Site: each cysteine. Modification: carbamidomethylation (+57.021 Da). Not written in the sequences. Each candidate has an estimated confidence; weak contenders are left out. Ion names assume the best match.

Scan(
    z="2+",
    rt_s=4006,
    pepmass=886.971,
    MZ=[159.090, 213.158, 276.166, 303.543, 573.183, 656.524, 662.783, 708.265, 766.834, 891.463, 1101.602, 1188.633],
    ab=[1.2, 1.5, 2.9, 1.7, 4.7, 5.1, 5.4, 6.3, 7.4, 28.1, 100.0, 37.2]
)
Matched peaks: [(159.090, "imm(W)"), (213.158, "b2"), (891.463, "y9"), (1101.602, "y11"), (1188.633, "y12")]
Candidate: VLGEWSPIPVTYAGGAR
Chance of being right: 0.90
Alternative assignments: none found
Mods: none | Chemical formula: C82H125N21O23 | Calculated mass: 1771.9257 Da | Intensity explained: 83% | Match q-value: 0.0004 | Protein: 1-(5-phosphoribosyl)-5-[(5-phosphoribosylamino)methylideneamino] imidazole-4-carboxamide isomerase HISN3, chloroplastic (CHLRE_12g495300v5, A8JDM6) | Precursor neutral mass: 1771.927 Da | Order taken from the database: V1-L2, G3-W5, P7-I8, P9-R17

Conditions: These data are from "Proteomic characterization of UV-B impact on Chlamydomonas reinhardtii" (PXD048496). Species of origin: Chlamydomonas reinhardtii. The sample: material: cells, membrane-enriched pellet; treatment: UV-B; time: 16 h; medium: High Salt Medium. The peptides come from proteins digested with trypsin. Instrument for these spectra: Q Exactive HF.